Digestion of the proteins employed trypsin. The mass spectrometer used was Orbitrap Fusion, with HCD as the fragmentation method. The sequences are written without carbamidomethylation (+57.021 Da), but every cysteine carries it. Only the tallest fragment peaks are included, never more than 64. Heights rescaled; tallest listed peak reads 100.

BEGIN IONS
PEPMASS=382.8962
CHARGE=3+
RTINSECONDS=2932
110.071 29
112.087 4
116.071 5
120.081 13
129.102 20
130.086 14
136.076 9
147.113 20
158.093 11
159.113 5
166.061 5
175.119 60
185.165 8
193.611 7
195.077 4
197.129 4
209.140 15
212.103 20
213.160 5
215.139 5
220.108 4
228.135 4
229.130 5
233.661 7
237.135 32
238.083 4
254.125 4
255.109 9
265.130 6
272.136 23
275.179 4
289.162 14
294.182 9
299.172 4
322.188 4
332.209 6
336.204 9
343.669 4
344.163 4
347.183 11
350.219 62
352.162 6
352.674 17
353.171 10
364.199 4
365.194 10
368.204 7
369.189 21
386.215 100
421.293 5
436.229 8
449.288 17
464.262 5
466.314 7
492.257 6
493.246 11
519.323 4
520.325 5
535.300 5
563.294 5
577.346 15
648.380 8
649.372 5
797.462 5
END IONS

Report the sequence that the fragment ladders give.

The uncharged mass of the precursor at m/z 382.8962 (3+) is 1145.667 Da.

y series | from C-terminus | start H2O + H+ (19.018):
y1 175.119: +156.101 = R
y2 289.162: +114.043 = N
y3 386.215: +97.053 = P
y(n) 797.462: +411.247 = residues left unassigned
What is left from the last y ion to MH+: 349.21 = residues left unassigned

b ions: N-terminus first, starting mass one proton (1.007):
b2 213.160: +212.153 = possibly L/I + V
b3 350.219: +137.059 = H
b4 449.288: +99.069 = V
b5 577.346: +128.058 = Q
b6 648.380: +71.034 = A

Given the precursor mass, the b ion at 648.380 and the y ion at 386.215 break bonds that are 113.09 apart: L/I

From these steps alone: <212.153>HVQALPNR. Any L could be I.

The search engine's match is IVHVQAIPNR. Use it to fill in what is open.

IV weighs 212.152, for the gap of 212.153.
Peptide mass: 1145.667 Da (calculated).

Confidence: near certain
Fragment annotation: 110.071 immonium H; 112.087 immonium R-NH3; 158.093 y(1)-NH3; 175.119 y(1); 185.165 a(2); 193.611 y(3)²⁺; 209.140 internal VH-CO; 212.103 internal PN; 213.160 b(2); 228.135 internal VQ; 237.135 internal VH; 272.136 y(2)-NH3; 289.162 y(2); 299.172 internal VQA; 332.209 b(3)-H2O; 336.204 internal VHV; 350.219 b(3); 365.194 internal HVQ; 368.204 y(3)-H2O; 369.189 y(3)-NH3; 386.215 y(3); 421.293 a(4); 436.229 internal HVQA; 449.288 b(4); 464.262 internal VHVQ; 577.346 b(5); 648.380 b(6); 797.462 y(7)